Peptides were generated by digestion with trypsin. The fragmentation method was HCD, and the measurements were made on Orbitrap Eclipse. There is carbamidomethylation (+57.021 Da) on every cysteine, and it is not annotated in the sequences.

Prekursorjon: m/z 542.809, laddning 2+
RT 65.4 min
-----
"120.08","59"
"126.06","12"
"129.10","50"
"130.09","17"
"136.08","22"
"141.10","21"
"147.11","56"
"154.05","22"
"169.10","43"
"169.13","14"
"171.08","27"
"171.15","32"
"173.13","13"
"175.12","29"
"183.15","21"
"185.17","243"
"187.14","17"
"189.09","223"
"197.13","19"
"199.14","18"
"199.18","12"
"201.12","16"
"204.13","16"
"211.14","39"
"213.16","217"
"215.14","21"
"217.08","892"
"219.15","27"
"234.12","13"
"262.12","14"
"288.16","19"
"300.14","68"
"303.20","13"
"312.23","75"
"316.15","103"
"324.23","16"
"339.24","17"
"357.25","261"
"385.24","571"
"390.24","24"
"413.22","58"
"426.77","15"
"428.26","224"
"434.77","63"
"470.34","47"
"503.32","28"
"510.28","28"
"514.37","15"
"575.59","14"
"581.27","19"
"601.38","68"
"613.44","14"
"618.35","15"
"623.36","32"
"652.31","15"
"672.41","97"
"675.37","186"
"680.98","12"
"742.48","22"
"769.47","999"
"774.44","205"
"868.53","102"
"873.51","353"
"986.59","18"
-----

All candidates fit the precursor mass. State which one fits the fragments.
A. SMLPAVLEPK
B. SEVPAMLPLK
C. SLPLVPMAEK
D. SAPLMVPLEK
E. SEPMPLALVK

The answer is B.

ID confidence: secure, 99%
Assignments: {"147.11": "y(1)", "357.25": "y(3)", "470.34": "y(4)", "601.38": "y(5)", "672.41": "y(6)", "769.47": "y(7)", "385.24": "y(7)^2+", "868.53": "y(8)", "434.77": "y(8)^2+", "217.08": "b(2)", "316.15": "b(3)", "129.10": "y(1)-H2O", "130.09": "y(1)-NH3", "339.24": "y(3)-H2O", "189.09": "a(2)", "288.16": "a(3)", "141.10": "internal-PA-CO", "169.10": "internal-PA", "169.13": "internal-VP-CO", "183.15": "internal-LP-CO", "197.13": "internal-VP", "211.14": "internal-LP", "300.14": "internal-PAM", "324.23": "internal-LPL", "413.22": "internal-PAML", "510.28": "internal-PAMLP", "623.36": "internal-PAMLPL"}
Probable co-eluting peptide: VIVVGDLSVGK, 2+, precursor 543.33. Ions: y(2) 204.13, b(2) 213.16, y(3) 303.20, b(3) 312.23, y(4) 390.24, y(5) 503.32, y(6) 618.35, y(7) 675.37, y(8) 774.44, y(9) 873.51, y(10) 986.59